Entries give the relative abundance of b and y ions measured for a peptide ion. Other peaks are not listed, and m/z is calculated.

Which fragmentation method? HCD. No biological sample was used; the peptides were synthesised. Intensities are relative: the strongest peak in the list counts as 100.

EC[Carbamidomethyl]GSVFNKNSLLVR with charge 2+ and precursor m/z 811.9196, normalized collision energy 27
175.119	31	y1
274.187	10	y2
290.081	16	b2
347.102	8	b3
387.271	13	y3
434.134	11	b4
500.355	4	y4
533.202	11	b5
545.822	8	y9(2+)
587.388	18	y5
595.356	11	y10(2+)
638.872	15	y11(2+)
667.383	44	y12(2+)
680.271	3	b6
701.430	43	y6
747.398	53	y13(2+)
829.525	30	y7
943.568	54	y8
1036.452	4	b9
1090.637	100	y9
1189.705	26	y10
1276.737	6	y11
1333.759	29	y12
1349.652	4	b12
1448.720	4	b13

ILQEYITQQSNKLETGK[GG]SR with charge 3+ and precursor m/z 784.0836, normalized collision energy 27
175.119	2	y1
227.175	24	b2
262.151	3	y2
331.683	2	y5(2+)
355.234	16	b3
484.277	11	b4
504.289	2	y3
516.793	3	y8(2+)
561.310	12	y4
573.815	3	y9(2+)
617.331	8	y10(2+)
647.340	8	b5
662.358	21	y5
681.360	10	y11(2+)
745.390	13	y12(2+)
760.424	3	b6
791.401	23	y6
795.913	72	y13(2+)
844.946	2	b14(2+)
852.455	63	y14(2+)
861.472	2	b7
904.485	14	y7
933.987	80	y15(2+)
998.508	100	y16(2+)
1032.580	3	y8
1062.538	95	y17(2+)
1119.080	22	y18(2+)
1146.623	4	y9
1233.655	6	y10
1361.713	5	y11
1489.772	1	y12
1590.819	3	y13

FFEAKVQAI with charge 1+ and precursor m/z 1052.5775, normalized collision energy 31
132.102	3	y1
295.144	62	b2
331.198	4	y3
424.187	71	b3
495.224	54	b4
558.361	17	y5
623.319	24	b5
629.398	11	y6
722.387	100	b6
758.441	2	y7
850.446	30	b7
921.483	20	b8

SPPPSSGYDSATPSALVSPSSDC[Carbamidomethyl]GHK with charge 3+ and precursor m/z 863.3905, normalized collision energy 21
147.113	1	y1
185.092	29	b2
282.145	8	b3
444.187	21	y8(2+)
466.230	1	b5
487.703	32	y9(2+)
501.224	5	y4
537.238	12	y10(2+)
553.262	3	b6
593.780	9	y11(2+)
616.251	1	y5
629.298	4	y12(2+)
703.283	3	y6
721.341	38	y14(2+)
771.865	5	y15(2+)
773.346	3	b8
790.315	4	y7
850.899	5	y17(2+)
887.368	79	y8
888.373	30	b9
908.413	3	y18(2+)
974.400	100	y9
975.405	32	b10
1018.455	7	y20(2+)
1046.443	11	b11
1061.971	3	y21(2+)
1073.468	29	y10
1105.487	1	y22(2+)
1147.490	46	b12
1154.013	25	y23(2+)
1186.552	9	y11
1202.540	92	y24(2+)
1221.529	4	b25(2+)
1257.589	3	y12
1331.575	3	b14
1402.612	16	b15
1441.674	5	y14
1515.696	9	b16
1614.765	5	b17
1701.797	4	b18

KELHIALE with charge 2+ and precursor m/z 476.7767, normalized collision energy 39
148.060	48	y1
254.648	17	b4(2+)
258.145	3	b2
261.145	32	y2
311.190	16	b5(2+)
346.708	16	b6(2+)
371.229	7	b3
445.266	1	y4
508.288	100	b4
582.325	1	y5
621.372	9	b5
692.409	13	b6

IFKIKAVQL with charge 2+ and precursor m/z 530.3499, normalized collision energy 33
132.102	18	y1
260.160	19	y2
261.160	26	b2
359.229	4	y3
389.255	12	b3
400.274	21	y7(2+)
400.773	9	b7(2+)
430.266	2	y4
464.803	8	b8(2+)
473.808	33	y8(2+)
502.339	20	b4
558.361	34	y5
630.434	3	b5
671.445	53	y6
701.471	9	b6
799.540	100	y7
800.539	50	b7
928.598	9	b8
946.608	33	y8